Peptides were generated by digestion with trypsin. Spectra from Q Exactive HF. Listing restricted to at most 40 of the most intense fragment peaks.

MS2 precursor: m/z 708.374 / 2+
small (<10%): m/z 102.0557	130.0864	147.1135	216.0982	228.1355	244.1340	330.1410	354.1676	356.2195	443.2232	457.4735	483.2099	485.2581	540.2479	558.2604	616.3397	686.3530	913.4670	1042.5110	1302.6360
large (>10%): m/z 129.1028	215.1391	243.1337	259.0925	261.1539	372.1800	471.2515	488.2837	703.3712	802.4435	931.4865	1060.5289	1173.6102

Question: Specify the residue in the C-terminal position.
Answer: Lysine (K).

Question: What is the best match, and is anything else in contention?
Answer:
#1 IELEEVSQNLNK [confident, 99%]

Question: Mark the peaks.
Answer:
m/z 102.0557: immonium E
m/z 129.1028: y1-18
m/z 130.0864: y1-17
m/z 147.1135: y1
m/z 215.1391: a2
m/z 216.0982: int SQ
m/z 228.1355: int NL
m/z 243.1337: b2
m/z 244.1340: y2-17
m/z 259.0925: int EE
m/z 261.1539: y2
m/z 330.1410: int SQN
m/z 356.2195: b3
m/z 443.2232: int SQNL
m/z 471.2515: y4-17
m/z 485.2581: b4
m/z 488.2837: y4
m/z 616.3397: y5
m/z 686.3530: y6-17
m/z 703.3712: y6
m/z 802.4435: y7
m/z 913.4670: y8-18
m/z 931.4865: y8
m/z 1042.5110: b9
m/z 1060.5289: y9
m/z 1173.6102: y10
m/z 1302.6360: y11

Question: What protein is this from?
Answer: D-alanine--D-alanyl carrier protein ligase (dltA, Q53526), residues 416 to 427.

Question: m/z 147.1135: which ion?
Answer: The ion observed at m/z 147.1135 is y1. It represents the last residue (K), charge 1+.